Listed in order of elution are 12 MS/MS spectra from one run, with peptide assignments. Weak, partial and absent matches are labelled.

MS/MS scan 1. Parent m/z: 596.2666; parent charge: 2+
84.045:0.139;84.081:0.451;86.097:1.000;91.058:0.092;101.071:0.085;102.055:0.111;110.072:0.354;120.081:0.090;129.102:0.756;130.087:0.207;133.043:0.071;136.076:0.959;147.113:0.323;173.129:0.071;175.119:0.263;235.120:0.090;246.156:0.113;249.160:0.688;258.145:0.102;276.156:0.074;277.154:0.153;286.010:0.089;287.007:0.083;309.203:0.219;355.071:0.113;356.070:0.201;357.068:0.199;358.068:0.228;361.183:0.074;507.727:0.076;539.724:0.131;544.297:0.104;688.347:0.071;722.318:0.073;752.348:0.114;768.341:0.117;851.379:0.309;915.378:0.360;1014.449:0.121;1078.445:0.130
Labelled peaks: [(147.113, "y_1 +K"), (276.156, "y_2 +E"), (752.348, "y_6"), (915.378, "y_7 +M(+31.99)"), (1078.445, "y_8 +Y"), (539.724, "y_8 2+"), (277.154, "b_2 +LY"), (129.102, "y_1-H2O"), (130.087, "y_1-NH3"), (258.145, "y_2-H2O"), (688.347, "y_6-CH4SO"), (851.379, "y_7-CH4SO"), (1014.449, "y_8-CH4SO"), (507.727, "y_8-CH4SO 2+"), (249.160, "a_2"), (84.045, "Imm-E-H2O"), (84.081, "Imm-K-NH3"), (86.097, "Imm-L/I"), (102.055, "Imm-E"), (136.076, "Imm-Y")]
Shortlist:
1. LYM(+31.99)EM(+15.99)TVEK (prob. 0.90)
Theoretical neutral mass: 1190.5199 Da
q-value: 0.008
Source protein: DNA-directed RNA polymerase subunit alpha (rpoA, Q2RFS6)
Taxon: Moorella thermoacetica
Precursor neutral mass: 1190.519 Da

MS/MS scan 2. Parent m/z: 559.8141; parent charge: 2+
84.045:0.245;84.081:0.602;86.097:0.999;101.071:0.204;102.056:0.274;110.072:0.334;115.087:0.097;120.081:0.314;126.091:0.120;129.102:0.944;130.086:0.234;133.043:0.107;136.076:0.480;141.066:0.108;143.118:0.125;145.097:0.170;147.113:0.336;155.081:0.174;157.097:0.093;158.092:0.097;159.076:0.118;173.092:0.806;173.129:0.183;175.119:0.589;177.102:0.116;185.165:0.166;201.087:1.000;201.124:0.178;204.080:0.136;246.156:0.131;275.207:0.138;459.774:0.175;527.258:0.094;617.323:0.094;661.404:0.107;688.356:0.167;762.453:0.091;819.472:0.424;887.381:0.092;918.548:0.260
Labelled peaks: [(147.113, "y_1 +K"), (275.207, "y_2 +K"), (661.404, "y_5 +WTV"), (762.453, "y_6 +T"), (819.472, "y_7 +G"), (918.548, "y_8 +V"), (459.774, "y_8 2+"), (201.087, "b_2 +AE"), (129.102, "y_1-H2O"), (130.086, "y_1-NH3"), (173.092, "a_2"), (84.045, "Imm-E-H2O"), (84.081, "Imm-K-NH3"), (102.056, "Imm-E")]
Shortlist:
1. AEVGTWTVKK (prob. 0.99)
Theoretical neutral mass: 1117.6132 Da
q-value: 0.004
Precursor neutral mass: 1117.614 Da

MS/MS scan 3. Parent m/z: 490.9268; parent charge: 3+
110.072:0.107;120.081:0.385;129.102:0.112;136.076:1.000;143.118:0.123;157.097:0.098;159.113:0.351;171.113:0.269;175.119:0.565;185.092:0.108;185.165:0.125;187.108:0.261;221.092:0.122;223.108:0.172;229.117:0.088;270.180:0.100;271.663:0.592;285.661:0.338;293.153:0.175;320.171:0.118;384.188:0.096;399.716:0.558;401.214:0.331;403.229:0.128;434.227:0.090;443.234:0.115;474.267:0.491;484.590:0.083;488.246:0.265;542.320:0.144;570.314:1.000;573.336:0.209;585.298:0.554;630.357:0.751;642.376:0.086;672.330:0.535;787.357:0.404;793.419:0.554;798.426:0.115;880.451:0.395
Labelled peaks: [(175.119, "y_1 +R"), (401.214, "y_3 +PE"), (488.246, "y_4 +S"), (585.298, "y_5 +P"), (293.153, "y_5 2+"), (672.330, "y_6 +S"), (787.357, "y_7 +D"), (320.171, "b_2 +YR"), (570.314, "b_4 +IH"), (285.661, "b_4 2+"), (798.426, "b_6 +ID"), (399.716, "b_6 2+"), (443.234, "b_7 2+ +S"), (384.188, "y_3-NH3"), (434.227, "b_7-H2O 2+"), (542.320, "a_4"), (157.097, "internal SP-CO"), (185.092, "internal SP"), (229.117, "internal ID"), (110.072, "Imm-H"), (136.076, "Imm-Y")]
Shortlist:
1. YRIHIDSPSPER as its M+1 isotope (prob. 0.90)
Theoretical neutral mass: 1468.7423 Da
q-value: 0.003
Precursor neutral mass: 1469.759 Da (M+1 peak)

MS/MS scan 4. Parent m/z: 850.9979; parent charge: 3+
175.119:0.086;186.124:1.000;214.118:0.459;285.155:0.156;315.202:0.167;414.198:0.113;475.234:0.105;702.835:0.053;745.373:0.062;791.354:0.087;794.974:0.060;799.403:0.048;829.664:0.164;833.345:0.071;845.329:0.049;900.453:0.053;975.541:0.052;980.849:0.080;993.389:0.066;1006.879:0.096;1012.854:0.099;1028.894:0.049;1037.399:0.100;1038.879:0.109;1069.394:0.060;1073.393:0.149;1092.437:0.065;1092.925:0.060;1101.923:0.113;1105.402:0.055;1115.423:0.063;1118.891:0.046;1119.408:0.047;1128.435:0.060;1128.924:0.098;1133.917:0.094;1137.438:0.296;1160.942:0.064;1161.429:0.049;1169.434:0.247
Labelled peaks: [(315.202, "y_3 +PAK"), (475.234, "y_4 +C(+57.02)"), (1012.854, "y_18 2+"), (1069.394, "y_19 2+ +I"), (1133.917, "y_20 2+ +E"), (1169.434, "y_21 2+ +A"), (214.118, "b_2 +NV"), (285.155, "b_3 +A"), (414.198, "b_4 +E"), (980.849, "y_18-CH4SO 2+"), (1037.399, "y_19-CH4SO 2+"), (1101.923, "y_20-CH4SO 2+"), (1137.438, "y_21-CH4SO 2+"), (186.124, "a_2"), (829.664, "p-CH4SO 3+"), (845.329, "p-NH3 3+")]
Shortlist:
1. NVAEINAVQC(+57.02)M(+15.99)GC(+57.02)GTC(+57.02)AGEC(+57.02)PAK plus a calcium ion in place of two protons (+37.947 Da), site not determined (prob. 0.40)
Precursor neutral mass: 2549.972 Da

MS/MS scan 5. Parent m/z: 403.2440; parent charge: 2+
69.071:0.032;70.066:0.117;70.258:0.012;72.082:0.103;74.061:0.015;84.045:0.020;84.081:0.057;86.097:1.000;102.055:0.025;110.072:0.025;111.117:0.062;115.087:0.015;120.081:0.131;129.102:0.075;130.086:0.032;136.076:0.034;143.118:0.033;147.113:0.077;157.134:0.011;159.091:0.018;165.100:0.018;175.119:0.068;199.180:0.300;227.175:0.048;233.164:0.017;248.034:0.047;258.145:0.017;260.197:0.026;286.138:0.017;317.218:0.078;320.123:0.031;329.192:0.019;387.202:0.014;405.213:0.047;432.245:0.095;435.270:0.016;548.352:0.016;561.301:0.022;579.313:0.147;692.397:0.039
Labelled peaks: [(147.113, "y_1 +K"), (260.197, "y_2 +I"), (317.218, "y_3 +G"), (432.245, "y_4 +N(+0.98)"), (579.313, "y_5 +F"), (692.397, "y_6 +L"), (227.175, "b_2 +LL"), (129.102, "y_1-H2O"), (130.086, "y_1-NH3"), (199.180, "a_2"), (286.138, "internal N(+0.98)GI"), (320.123, "internal FN(+0.98)G"), (84.081, "Imm-K-NH3"), (86.097, "Imm-L/I"), (120.081, "Imm-F")]
Shortlist:
1. LLFN(+0.98)GIK (prob. 0.99)
Theoretical neutral mass: 804.4745 Da
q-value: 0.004
Precursor neutral mass: 804.473 Da

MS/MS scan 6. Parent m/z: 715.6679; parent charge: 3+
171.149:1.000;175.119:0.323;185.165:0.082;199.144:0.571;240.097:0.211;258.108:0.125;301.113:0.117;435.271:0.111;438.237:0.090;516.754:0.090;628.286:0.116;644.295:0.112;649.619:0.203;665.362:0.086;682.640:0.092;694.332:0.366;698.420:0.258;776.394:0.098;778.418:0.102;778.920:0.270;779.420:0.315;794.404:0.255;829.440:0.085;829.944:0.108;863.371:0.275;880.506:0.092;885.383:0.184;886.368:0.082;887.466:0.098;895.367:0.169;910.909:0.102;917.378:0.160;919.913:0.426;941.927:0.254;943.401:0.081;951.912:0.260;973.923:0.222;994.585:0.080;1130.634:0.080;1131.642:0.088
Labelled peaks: [(175.119, "y_1 +R"), (435.271, "y_3 +LF"), (665.362, "y_5 +TE"), (794.404, "y_6 +E"), (917.378, "y_17 2+"), (973.923, "y_18 2+ +L"), (649.619, "y_18 3+"), (682.640, "y_19 3+ +V"), (199.144, "b_2 +VV"), (776.394, "y_6-H2O"), (885.383, "y_17-CH4SO 2+"), (941.927, "y_18-CH4SO 2+"), (171.149, "a_2"), (694.332, "p-CH4SO 3+")]
Shortlist:
1. VVLGAGPTAVEM(+15.99)GDETELFR with a calcium ion in place of two protons (+37.947 Da); the site is not settled (prob. 0.40)
Precursor neutral mass: 2143.982 Da

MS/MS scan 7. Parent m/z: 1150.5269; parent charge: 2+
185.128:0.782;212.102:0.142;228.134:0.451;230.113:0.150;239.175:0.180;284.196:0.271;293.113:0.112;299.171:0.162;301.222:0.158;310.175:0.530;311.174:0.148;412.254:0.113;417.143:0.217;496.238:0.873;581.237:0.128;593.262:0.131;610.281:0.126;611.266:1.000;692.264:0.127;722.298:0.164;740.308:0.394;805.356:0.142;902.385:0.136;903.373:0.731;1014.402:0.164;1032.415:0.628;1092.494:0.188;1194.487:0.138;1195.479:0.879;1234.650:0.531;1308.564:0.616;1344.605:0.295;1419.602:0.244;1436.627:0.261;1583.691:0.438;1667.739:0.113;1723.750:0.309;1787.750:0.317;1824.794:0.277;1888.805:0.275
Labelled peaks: [(310.175, "y_2 +YK"), (496.238, "y_4 +GE"), (611.266, "y_5 +N(+0.98)"), (740.308, "y_6 +E"), (903.373, "y_7 +Y"), (1032.415, "y_8 +E"), (1195.479, "y_9 +Y"), (1308.564, "y_10 +L"), (1436.627, "y_11 +Q"), (1583.691, "y_12 +F"), (1787.750, "y_14 +GM(+15.99)"), (1888.805, "y_15 +T"), (185.128, "b_2 +LA"), (284.196, "b_3 +V"), (412.254, "b_4 +Q"), (593.262, "y_5-H2O"), (722.298, "y_6-H2O"), (1014.402, "y_8-H2O"), (1419.602, "y_11-NH3"), (1723.750, "y_14-CH4SO"), (1824.794, "y_15-CH4SO"), (212.102, "internal QT-H2O"), (228.134, "internal VQ"), (230.113, "internal QT"), (293.113, "internal YE"), (299.171, "internal AVQ")]
Shortlist:
1. LAVQTGM(+15.99)FQLYEYEN(+0.98)GEYK (prob. 0.98)
Theoretical neutral mass: 2299.0355 Da
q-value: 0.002
Source protein: Oxalate oxidoreductase subunit beta (Moth_1591, Q2RI42)
Taxon: Moorella thermoacetica
Precursor neutral mass: 2299.039 Da

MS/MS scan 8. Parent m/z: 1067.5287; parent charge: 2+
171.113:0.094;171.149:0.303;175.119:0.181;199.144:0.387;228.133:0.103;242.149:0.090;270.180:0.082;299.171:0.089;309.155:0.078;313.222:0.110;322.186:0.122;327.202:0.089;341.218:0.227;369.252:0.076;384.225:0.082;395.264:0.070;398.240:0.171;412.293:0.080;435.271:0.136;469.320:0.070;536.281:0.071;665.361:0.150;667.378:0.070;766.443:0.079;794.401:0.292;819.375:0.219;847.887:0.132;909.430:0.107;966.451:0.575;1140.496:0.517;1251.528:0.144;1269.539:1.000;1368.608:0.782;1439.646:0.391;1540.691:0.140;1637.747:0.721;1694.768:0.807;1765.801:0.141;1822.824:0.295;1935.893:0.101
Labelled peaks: [(175.119, "y_1 +R"), (322.186, "y_2 +F"), (435.271, "y_3 +L"), (665.361, "y_5 +TE"), (794.401, "y_6 +E"), (909.430, "y_7 +D"), (966.451, "y_8 +G"), (1540.691, "y_13"), (1637.747, "y_14 +P"), (819.375, "y_14 2+"), (1694.768, "y_15 +G"), (847.887, "y_15 2+"), (1765.801, "y_16 +A"), (1822.824, "y_17 +G"), (1935.893, "y_18 +L"), (199.144, "b_2 +VV"), (369.252, "b_4 +LG"), (171.149, "a_2"), (171.113, "internal LG"), (242.149, "internal LGA"), (270.180, "internal VLG"), (299.171, "internal LGAG"), (341.218, "internal VLGA")]
Shortlist:
1. VVLGAGPAAVE(+57.02)M(+15.99)GDETELFR (prob. 0.70)
Precursor neutral mass: 2133.043 Da

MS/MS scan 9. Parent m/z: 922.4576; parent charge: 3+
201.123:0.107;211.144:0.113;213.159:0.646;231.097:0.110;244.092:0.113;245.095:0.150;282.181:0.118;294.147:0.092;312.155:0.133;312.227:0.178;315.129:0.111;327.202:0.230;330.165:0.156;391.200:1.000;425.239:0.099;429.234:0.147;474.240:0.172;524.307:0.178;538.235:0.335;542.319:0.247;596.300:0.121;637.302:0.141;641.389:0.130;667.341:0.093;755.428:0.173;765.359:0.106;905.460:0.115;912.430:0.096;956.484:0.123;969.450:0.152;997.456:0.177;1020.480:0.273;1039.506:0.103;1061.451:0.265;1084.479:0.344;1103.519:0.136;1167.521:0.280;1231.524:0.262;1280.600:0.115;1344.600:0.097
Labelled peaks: [(538.235, "y_4"), (637.302, "y_5 +V"), (765.359, "y_6 +Q"), (912.430, "y_7 +F"), (969.450, "y_8 +G"), (1084.479, "y_9 +D"), (1231.524, "y_10 +M(+15.99)"), (1344.600, "y_11 +L"), (213.159, "b_2 +VI"), (312.227, "b_3 +V"), (542.319, "b_5 +TE"), (641.389, "b_6 +V"), (755.428, "b_7 +N"), (1167.521, "y_10-CH4SO"), (1280.600, "y_11-CH4SO"), (997.456, "y_18-NH3 2+"), (1103.519, "y_20-H2O 2+"), (524.307, "b_5-H2O"), (201.123, "internal VT"), (211.144, "internal PI"), (231.097, "internal TE"), (244.092, "internal NE"), (282.181, "internal PIA"), (312.155, "internal VTE-H2O"), (315.129, "internal ANE"), (330.165, "internal VTE"), (429.234, "internal VTEV"), (596.300, "internal PIAANE")]
Shortlist:
1. VIVTEVNPIAANEALM(+15.99)DGFQVMPM(+31.99)K (prob. 0.45)
2. VIVTEVNPIAANEALM(+15.99)DGFQVM(+31.99)PMK (prob. 0.45)
Too few site-determining ions to place the modification firmly.
Precursor neutral mass: 2764.351 Da

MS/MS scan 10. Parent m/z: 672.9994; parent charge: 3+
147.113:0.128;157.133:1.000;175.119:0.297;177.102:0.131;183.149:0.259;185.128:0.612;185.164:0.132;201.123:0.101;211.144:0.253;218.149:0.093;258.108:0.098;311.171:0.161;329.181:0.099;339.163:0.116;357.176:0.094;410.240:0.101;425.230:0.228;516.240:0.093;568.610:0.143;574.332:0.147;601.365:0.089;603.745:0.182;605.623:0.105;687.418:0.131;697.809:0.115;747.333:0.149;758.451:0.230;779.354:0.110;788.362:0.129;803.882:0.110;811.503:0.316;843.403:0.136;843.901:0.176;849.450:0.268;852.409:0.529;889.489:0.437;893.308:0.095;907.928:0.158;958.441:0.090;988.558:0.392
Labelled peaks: [(147.113, "y_1 +K"), (218.149, "y_2 +A"), (601.365, "y_6"), (811.503, "y_8 +PL"), (697.809, "y_13 2+"), (803.882, "y_15 2+ +LV"), (852.409, "y_16 2+ +P"), (568.610, "y_16 3+"), (185.128, "b_2 +AL"), (201.123, "y_2-NH3"), (843.403, "y_16-H2O 2+"), (843.901, "y_16-NH3 2+"), (907.928, "y_17-H2O 2+"), (157.133, "a_2"), (183.149, "internal PL-CO"), (211.144, "internal PL"), (410.240, "internal PLQA")]
Shortlist:
1. ALEPLVDEEGDPLQAIAAK and a calcium ion in place of two protons (+37.947 Da), position not fixed by the fragments (prob. 0.90)
Precursor neutral mass: 2015.976 Da

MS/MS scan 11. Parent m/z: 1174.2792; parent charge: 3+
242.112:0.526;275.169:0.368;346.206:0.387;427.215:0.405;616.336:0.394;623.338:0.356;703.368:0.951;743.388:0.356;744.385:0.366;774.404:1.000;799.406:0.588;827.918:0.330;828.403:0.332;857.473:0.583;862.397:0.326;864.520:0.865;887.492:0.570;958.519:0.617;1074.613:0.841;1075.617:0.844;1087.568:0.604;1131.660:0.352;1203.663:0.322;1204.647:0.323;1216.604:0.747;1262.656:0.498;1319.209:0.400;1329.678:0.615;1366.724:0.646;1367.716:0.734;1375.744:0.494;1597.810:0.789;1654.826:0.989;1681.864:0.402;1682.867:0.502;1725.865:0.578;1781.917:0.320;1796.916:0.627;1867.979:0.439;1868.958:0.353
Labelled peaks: [(1074.613, "y_9"), (1203.663, "y_10 +E"), (1366.724, "y_11 +Y"), (1681.864, "y_14 +DTV"), (1087.568, "y_28 3+"), (242.112, "b_3-H2O"), (1075.617, "y_9 13C"), (1367.716, "y_11 13C"), (1682.867, "y_14 13C")]
Shortlist:
1. GTTYNAYLIVDDKTALVDTVYEPFKEELIAK as its M+1 isotope (prob. 0.60)
Precursor neutral mass: 3519.816 Da (M+1 peak)

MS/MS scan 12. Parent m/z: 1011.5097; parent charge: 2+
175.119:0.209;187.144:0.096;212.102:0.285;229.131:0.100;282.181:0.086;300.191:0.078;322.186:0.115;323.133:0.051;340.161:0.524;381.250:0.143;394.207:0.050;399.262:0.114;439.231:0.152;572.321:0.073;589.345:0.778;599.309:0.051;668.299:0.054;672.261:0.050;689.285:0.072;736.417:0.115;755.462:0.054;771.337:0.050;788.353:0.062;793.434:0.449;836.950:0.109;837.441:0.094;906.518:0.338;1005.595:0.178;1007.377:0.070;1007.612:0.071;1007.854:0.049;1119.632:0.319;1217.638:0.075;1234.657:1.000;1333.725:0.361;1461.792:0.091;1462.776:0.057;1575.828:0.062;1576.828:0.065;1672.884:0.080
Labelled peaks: [(175.119, "y_1 +R"), (322.186, "y_2 +F"), (589.345, "y_5 +PGI"), (736.417, "y_6 +F"), (793.434, "y_7 +G"), (906.518, "y_8 +L"), (1005.595, "y_9 +V"), (1119.632, "y_10 +N"), (1234.657, "y_11 +N(+0.98)"), (1333.725, "y_12 +V"), (1461.792, "y_13 +Q"), (1575.828, "y_14 +N"), (1672.884, "y_15 +P"), (836.950, "y_15 2+"), (689.285, "b_6"), (788.353, "b_7 +V"), (572.321, "y_5-NH3"), (1217.638, "y_11-NH3"), (672.261, "b_6-NH3"), (771.337, "b_7-NH3"), (212.102, "internal PN"), (340.161, "internal PNQ"), (439.231, "internal PNQV"), (668.299, "internal PNQVN(+0.98)N"), (1576.828, "y_14 13C")]
Shortlist:
1. SDFPNQVN(+0.98)NVLGFPGIFR (prob. 0.95)
Theoretical neutral mass: 2021.0007 Da
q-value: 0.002
Precursor neutral mass: 2021.005 Da

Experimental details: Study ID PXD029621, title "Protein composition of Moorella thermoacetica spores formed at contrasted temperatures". The sample was taken from Moorella thermoacetica ATCC 39073. The study asks how sporulation temperature affects the structure and protein composition of Moorella thermoacetica spores. Spores were produced at the optimal (55 °C) or low-limit (45 °C) temperature, and total spore protein extracts were compared by label-free shotgun proteomics on three biological replicates per temperature. Sample details: strain: ATCC 39073; material: spores; treatment: sporulation at 55 °C; medium: meat liver agar; extract: total spore protein extract. Proteins were digested with trypsin. Spectra from Exactive Plus, fragmentation method HCD.